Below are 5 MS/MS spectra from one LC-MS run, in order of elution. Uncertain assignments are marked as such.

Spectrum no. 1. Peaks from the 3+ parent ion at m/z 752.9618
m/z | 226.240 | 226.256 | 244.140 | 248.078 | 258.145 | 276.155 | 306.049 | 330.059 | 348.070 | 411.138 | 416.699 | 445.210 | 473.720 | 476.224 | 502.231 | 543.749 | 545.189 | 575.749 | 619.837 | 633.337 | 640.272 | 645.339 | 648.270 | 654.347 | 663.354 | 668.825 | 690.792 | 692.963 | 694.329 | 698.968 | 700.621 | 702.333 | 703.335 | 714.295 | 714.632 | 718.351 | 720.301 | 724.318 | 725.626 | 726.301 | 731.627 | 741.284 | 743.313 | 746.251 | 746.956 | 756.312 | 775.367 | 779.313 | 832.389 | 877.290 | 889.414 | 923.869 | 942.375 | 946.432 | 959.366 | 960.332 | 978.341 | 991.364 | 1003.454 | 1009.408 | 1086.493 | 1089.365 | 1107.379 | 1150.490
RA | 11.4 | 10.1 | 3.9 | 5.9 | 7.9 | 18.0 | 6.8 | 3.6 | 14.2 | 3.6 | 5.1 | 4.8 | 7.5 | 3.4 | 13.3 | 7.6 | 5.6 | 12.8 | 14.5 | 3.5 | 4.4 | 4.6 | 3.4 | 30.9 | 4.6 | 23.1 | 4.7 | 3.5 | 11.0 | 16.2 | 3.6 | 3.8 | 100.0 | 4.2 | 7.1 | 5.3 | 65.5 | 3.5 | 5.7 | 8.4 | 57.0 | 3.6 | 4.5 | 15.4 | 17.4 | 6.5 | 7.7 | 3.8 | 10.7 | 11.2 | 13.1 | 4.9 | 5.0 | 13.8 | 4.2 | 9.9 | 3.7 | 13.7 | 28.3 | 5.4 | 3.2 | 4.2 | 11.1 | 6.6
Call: SRS[+79.9663]YGDMTEM[+15.9949]GGGGGGGGRDEK
Assignment confidence: fairly high
Close rivals: none found
Bond coverage: 13 of 21
Observed mass: 2255.864 Da
Stretches of unproven order: S1-R2, Y4-D6, G16-D20, E21-K22
Peak labels:
m/z 276.155: y_2
m/z 718.351: y_7
m/z 775.367: y_8
m/z 832.389: y_9
m/z 416.699: y_9++
m/z 889.414: y_10
m/z 445.210: y_10++
m/z 946.432: y_11
m/z 473.720: y_11++
m/z 1003.454: y_12
m/z 502.231: y_12++
m/z 1150.490: y_13
m/z 575.749: y_13++
m/z 640.272: y_14++
m/z 690.792: y_15++
m/z 756.312: y_16++
m/z 923.869: y_19++
m/z 244.140: b_2
m/z 411.138: b_3
m/z 746.251: b_6
m/z 877.290: b_7
m/z 978.341: b_8
m/z 1107.379: b_9
m/z 991.364: b_20++
m/z 258.145: y_2-H2O
m/z 1086.493: y_13-CH4SO
m/z 543.749: y_13-CH4SO++
m/z 724.318: y_16-CH4SO++
m/z 476.224: b_4-H3PO4
m/z 648.270: b_6-H3PO4
m/z 779.313: b_7-H3PO4
m/z 960.332: b_8-H2O
m/z 1009.408: b_9-H3PO4
m/z 1089.365: b_9-H2O
m/z 545.189: b_9-H2O++
m/z 942.375: b_20-H3PO4++
m/z 720.301: prec-H3PO4+++
m/z 731.627: prec-CH4SO+++
m/z 746.956: prec-H2O+++

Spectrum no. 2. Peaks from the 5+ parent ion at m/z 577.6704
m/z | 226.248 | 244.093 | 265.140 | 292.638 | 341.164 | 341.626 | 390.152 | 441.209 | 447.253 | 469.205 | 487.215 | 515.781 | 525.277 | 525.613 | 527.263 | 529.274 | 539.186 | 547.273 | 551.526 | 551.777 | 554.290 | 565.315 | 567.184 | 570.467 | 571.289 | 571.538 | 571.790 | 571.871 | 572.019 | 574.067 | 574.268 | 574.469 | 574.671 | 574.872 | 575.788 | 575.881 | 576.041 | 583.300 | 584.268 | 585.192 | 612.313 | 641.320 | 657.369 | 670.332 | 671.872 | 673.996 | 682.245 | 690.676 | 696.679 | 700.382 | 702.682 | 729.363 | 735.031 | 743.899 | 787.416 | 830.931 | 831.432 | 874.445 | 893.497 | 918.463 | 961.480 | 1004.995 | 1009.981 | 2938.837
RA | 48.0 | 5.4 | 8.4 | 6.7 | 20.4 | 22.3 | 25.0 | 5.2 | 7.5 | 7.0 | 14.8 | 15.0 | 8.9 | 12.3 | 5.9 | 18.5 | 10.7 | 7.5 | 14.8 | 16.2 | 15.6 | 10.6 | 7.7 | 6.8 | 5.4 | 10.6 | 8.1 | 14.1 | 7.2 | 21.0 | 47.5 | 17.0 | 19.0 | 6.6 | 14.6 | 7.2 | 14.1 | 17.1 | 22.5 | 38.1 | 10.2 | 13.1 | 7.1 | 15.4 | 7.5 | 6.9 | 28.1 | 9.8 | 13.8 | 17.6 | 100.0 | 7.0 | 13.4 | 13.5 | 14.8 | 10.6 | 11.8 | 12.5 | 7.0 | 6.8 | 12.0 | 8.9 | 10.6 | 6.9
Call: SKS[+79.9663]SDPPPSSSSSSSGNVVHHVKPAGER
Assignment confidence: low
Close rivals: S[+79.9663]KSSDPPPSSSSSSSGNVVHHVKPAGER (very low); SKSS[+79.9663]DPPPSSSSSSSGNVVHHVKPAGER (very low)
Positional isomers that this scan does not fully resolve.
Observed mass: 2883.316 Da
Peak labels, assuming the first:
m/z 529.274: y_5
m/z 265.140: y_5++
m/z 657.369: y_6
m/z 893.497: y_8
m/z 447.253: y_8++
m/z 515.781: y_9++
m/z 565.315: y_10++
m/z 671.872: y_12++
m/z 700.382: y_13++
m/z 743.899: y_14++
m/z 787.416: y_15++
m/z 525.277: y_15+++
m/z 830.931: y_16++
m/z 554.290: y_16+++
m/z 874.445: y_17++
m/z 583.300: y_17+++
m/z 612.313: y_18+++
m/z 961.480: y_19++
m/z 641.320: y_19+++
m/z 1004.995: y_20++
m/z 670.332: y_20+++
m/z 702.682: y_21+++
m/z 735.031: y_22+++
m/z 585.192: b_5
m/z 682.245: b_6
m/z 341.626: b_6++
m/z 390.152: b_7++
m/z 487.215: b_5-H3PO4
m/z 567.184: b_5-H2O
m/z 584.268: b_6-H3PO4
m/z 292.638: b_6-H3PO4++
m/z 341.164: b_7-H3PO4++
m/z 574.067: prec-H2O^5
m/z 574.268: prec-NH3^5
m/z 525.613: y_15+++ 13C
m/z 574.469: prec-NH3^5 13C
m/z 574.671: prec-NH3^5 13C2
m/z 574.872: prec-NH3^5 13C3
m/z 831.432: y_16++ 13C

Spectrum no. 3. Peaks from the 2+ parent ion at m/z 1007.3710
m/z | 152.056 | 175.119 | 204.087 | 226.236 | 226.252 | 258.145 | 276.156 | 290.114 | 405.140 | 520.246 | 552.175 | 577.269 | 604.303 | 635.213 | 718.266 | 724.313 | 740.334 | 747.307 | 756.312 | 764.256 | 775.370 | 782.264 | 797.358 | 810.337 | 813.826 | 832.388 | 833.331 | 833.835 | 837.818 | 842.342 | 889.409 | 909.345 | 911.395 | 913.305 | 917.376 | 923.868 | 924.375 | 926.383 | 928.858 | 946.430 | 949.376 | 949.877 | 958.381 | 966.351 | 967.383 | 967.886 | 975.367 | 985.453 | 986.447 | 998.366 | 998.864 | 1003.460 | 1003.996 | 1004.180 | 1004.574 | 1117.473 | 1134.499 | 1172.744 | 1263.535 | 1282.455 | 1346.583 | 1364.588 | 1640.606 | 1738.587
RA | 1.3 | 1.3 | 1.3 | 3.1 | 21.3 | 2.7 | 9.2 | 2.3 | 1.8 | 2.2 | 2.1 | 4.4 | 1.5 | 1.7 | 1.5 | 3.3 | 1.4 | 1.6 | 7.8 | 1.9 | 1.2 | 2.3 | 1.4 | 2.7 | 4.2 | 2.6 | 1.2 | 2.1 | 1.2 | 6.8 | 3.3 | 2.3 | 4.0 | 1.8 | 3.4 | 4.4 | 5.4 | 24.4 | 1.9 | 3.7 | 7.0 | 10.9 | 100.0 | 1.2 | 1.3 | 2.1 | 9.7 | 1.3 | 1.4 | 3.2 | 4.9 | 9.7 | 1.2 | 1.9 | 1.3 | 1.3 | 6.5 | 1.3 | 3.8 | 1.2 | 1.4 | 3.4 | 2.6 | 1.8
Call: S[+79.9663]YGDM[+15.9949]TEMGGGGGGGGRDEK
Assignment confidence: high
Close rivals: none found
Bond coverage: 14 of 19
Observed mass: 2012.727 Da
Stretches of unproven order: G16-D18, E19-K20
Peak labels:
m/z 276.156: y_2
m/z 604.303: y_5
m/z 775.370: y_8
m/z 832.388: y_9
m/z 889.409: y_10
m/z 946.430: y_11
m/z 1003.460: y_12
m/z 1134.499: y_13
m/z 1263.535: y_14
m/z 1364.588: y_15
m/z 756.312: y_16++
m/z 813.826: y_17++
m/z 842.342: y_18++
m/z 923.868: y_19++
m/z 1738.587: b_18
m/z 258.145: y_2-H2O
m/z 985.453: y_12-H2O
m/z 1117.473: y_13-NH3
m/z 1346.583: y_15-H2O
m/z 724.313: y_16-CH4SO++
m/z 747.307: y_16-H2O++
m/z 810.337: y_18-CH4SO++
m/z 833.331: y_18-H2O++
m/z 290.114: b_3-H3PO4
m/z 405.140: b_4-H3PO4
m/z 552.175: b_5-H3PO4
m/z 782.264: b_7-H3PO4
m/z 913.305: b_8-H3PO4
m/z 1640.606: b_18-H3PO4
m/z 958.381: prec-H3PO4++
m/z 975.367: prec-CH4SO++
m/z 998.366: prec-H2O++
m/z 998.864: prec-NH3++
m/z 833.835: y_18-H2O++ 13C
m/z 924.375: y_19++ 13C

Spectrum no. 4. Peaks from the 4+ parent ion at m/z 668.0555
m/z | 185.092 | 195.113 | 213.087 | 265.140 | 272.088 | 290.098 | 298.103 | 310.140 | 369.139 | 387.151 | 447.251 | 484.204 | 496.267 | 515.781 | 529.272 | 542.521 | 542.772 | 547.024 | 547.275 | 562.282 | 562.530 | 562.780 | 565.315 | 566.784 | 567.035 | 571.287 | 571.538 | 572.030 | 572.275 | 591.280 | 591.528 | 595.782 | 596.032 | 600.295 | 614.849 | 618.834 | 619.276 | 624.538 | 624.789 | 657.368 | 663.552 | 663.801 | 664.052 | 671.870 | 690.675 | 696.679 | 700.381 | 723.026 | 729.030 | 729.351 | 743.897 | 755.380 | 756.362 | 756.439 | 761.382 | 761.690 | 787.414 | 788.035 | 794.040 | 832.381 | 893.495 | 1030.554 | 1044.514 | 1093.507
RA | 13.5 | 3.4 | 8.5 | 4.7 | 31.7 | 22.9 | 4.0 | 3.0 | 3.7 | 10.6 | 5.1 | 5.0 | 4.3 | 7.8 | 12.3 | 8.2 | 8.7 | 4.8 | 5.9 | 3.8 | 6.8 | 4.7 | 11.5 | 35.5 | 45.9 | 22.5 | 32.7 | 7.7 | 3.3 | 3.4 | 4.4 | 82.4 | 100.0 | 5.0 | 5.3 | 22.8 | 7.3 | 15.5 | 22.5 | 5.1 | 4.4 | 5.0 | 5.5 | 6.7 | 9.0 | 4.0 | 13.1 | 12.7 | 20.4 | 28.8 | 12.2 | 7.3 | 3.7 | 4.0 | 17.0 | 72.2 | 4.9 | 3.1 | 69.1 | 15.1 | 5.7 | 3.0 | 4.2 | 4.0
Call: SSDPPPS[+79.9663]SSSSSSGNVVHHVKPAGER
Assignment confidence: very low
Close rivals: SSDPPPSSS[+79.9663]SSSSGNVVHHVKPAGER (very low); SSDPPPSS[+79.9663]SSSSSGNVVHHVKPAGER (very low); SSDPPPSSSS[+79.9663]SSSGNVVHHVKPAGER (very low)
Positional isomers that this scan does not fully resolve.
Observed mass: 2668.193 Da
Peak labels, assuming the first:
m/z 529.272: y_5
m/z 265.140: y_5++
m/z 657.368: y_6
m/z 756.439: y_7
m/z 893.495: y_8
m/z 447.251: y_8++
m/z 1030.554: y_9
m/z 515.781: y_9++
m/z 565.315: y_10++
m/z 614.849: y_11++
m/z 671.870: y_12++
m/z 700.381: y_13++
m/z 743.897: y_14++
m/z 496.267: y_14+++
m/z 787.414: y_15++
m/z 1093.507: y_21++
m/z 761.690: y_22+++
m/z 794.040: y_23+++
m/z 595.782: y_23++++
m/z 624.538: y_24++++
m/z 290.098: b_3
m/z 387.151: b_4
m/z 484.204: b_5
m/z 1044.514: y_21-H3PO4++
m/z 272.088: b_3-H2O
m/z 369.139: b_4-H2O
m/z 663.552: prec-H2O++++
m/z 663.801: prec-NH3++++
m/z 185.092: int(DP-CO)
m/z 195.113: int(PP)
m/z 213.087: int(DP)
m/z 310.140: int(DPP)
m/z 596.032: y_23++++ 13C
m/z 624.789: y_24++++ 13C
m/z 664.052: prec-NH3++++ 13C

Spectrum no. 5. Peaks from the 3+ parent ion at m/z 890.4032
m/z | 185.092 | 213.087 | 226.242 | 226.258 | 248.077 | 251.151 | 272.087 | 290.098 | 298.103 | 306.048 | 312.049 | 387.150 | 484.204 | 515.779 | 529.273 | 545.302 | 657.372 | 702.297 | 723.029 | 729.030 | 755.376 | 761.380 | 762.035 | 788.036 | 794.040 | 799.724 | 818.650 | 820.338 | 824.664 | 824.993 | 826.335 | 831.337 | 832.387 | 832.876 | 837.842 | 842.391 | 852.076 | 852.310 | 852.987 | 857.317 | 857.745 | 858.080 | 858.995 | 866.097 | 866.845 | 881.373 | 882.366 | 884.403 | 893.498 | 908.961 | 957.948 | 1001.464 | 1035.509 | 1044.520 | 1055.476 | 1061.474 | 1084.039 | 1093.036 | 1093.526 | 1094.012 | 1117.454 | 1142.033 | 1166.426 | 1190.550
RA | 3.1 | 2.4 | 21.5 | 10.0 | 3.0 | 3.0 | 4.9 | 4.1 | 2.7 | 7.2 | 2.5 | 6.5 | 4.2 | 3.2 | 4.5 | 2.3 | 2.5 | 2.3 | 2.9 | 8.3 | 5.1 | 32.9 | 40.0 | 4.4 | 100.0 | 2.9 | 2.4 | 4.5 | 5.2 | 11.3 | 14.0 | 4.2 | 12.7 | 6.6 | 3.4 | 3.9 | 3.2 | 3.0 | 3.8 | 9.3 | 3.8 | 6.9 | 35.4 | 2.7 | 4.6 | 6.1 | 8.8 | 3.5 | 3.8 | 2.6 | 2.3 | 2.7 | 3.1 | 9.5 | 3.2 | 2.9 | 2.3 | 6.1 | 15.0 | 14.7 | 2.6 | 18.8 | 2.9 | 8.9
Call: SSDPPPSSS[+79.9663]SSSSGNVVHHVKPAGER
Assignment confidence: very low
Close rivals: SSDPPPSSSS[+79.9663]SSSGNVVHHVKPAGER (very low); SSDPPPSSSSSSS[+79.9663]GNVVHHVKPAGER (very low); SSDPPPSSSSSS[+79.9663]SGNVVHHVKPAGER (very low)
Positional isomers that this scan does not fully resolve.
Observed mass: 2668.188 Da
Peak labels, assuming the first:
m/z 529.273: y_5
m/z 657.372: y_6
m/z 893.498: y_8
m/z 515.779: y_9++
m/z 957.948: y_18++
m/z 1001.464: y_19++
m/z 1142.033: y_22++
m/z 1190.550: y_23++
m/z 794.040: y_23+++
m/z 832.387: y_24+++
m/z 290.098: b_3
m/z 387.150: b_4
m/z 484.204: b_5
m/z 908.961: y_18-H3PO4++
m/z 1044.520: y_21-H3PO4++
m/z 1093.036: y_22-H3PO4++
m/z 272.087: b_3-H2O
m/z 857.745: prec-H3PO4+++
m/z 884.403: prec-H2O+++
m/z 858.080: prec-H3PO4+++ 13C

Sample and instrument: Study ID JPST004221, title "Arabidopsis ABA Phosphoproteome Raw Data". The sample derives from Arabidopsis thaliana. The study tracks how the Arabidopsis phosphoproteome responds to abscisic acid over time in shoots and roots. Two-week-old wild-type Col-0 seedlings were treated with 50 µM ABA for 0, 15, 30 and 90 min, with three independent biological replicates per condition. Sample details: strain: Col-0; genotype: wild type; material: shoot; treatment: abscisic acid (ABA); dose: 50 µM; time: 90 min; extract: phosphopeptide enrichment (HAMMOC). Enzyme used for proteolysis: trypsin. Spectra were acquired by HCD fragmentation; the instrument was Q Exactive.